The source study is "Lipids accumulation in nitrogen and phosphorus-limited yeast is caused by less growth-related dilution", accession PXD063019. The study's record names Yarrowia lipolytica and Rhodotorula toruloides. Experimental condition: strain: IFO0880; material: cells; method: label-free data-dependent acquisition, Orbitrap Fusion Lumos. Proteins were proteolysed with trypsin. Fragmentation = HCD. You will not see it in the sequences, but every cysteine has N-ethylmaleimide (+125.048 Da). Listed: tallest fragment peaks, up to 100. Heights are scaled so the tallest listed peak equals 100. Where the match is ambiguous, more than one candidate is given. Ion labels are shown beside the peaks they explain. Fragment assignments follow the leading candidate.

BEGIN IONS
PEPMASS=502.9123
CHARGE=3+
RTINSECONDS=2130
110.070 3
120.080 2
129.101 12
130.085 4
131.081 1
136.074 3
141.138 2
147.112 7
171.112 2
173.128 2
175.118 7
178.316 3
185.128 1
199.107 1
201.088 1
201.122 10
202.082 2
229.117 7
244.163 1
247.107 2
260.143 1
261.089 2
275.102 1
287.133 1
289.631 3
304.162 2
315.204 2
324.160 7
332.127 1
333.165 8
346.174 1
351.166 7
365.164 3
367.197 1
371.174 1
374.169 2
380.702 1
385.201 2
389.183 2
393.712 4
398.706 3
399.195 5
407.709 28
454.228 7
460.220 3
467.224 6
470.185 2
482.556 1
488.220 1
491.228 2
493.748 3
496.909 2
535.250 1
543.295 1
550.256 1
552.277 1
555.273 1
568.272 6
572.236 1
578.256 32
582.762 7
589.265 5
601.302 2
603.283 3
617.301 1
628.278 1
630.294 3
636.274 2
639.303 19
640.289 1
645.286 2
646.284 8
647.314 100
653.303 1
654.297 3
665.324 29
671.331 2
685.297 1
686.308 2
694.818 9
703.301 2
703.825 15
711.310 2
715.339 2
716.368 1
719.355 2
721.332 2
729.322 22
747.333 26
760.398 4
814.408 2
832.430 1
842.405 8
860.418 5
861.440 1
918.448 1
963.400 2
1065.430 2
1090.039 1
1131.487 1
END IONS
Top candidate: unidentified
Observed mass: 1505.715 Da